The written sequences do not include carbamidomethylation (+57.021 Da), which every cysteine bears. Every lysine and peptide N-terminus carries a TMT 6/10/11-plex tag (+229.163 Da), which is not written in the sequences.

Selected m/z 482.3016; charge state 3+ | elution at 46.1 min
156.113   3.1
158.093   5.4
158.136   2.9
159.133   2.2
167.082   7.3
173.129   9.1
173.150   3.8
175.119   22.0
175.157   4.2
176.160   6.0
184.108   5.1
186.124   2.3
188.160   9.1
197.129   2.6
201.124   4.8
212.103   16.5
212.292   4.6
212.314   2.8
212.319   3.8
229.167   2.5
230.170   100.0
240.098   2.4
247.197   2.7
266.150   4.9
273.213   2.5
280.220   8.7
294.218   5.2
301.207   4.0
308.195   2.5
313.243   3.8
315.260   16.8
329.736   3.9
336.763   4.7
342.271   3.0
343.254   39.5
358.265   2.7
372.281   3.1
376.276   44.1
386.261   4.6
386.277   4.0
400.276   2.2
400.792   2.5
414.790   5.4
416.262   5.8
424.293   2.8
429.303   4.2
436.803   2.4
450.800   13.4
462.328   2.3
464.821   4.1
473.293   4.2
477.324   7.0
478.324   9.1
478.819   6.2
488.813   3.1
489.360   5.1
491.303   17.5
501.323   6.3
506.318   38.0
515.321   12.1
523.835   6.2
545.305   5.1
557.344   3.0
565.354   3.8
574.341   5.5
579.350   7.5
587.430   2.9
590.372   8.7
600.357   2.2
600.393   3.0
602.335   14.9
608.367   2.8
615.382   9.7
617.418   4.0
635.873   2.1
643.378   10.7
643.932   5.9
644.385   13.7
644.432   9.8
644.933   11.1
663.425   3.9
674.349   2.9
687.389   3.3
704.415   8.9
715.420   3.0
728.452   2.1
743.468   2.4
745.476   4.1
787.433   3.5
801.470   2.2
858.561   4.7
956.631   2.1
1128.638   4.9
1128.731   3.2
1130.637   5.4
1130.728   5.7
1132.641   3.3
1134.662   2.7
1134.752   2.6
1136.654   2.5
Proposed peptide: AKLEEQLR
Match confidence: fairly high
Competing matches: -
Mods: only the fixed ones; Precursor error: +1.0 ppm; Intensity explained: 31%; Measured neutral mass: 1443.883 Da; Residues whose order the peaks leave open: none
Peak labels:
158.093 y1-NH3
175.119 y1
230.170 tag ion
273.213 a1
301.207 b1
329.736 b2^2
386.277 b3^2
416.262 y3
450.800 b4^2
506.318 b5-H2O^2
515.321 b5^2
545.305 y4
579.350 b6^2
674.349 y5
787.433 y6

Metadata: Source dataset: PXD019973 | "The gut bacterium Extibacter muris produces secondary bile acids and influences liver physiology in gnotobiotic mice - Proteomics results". The sample was taken from Mus musculus. Digestion: trypsin. For these measurements the instrument was Q Exactive HF.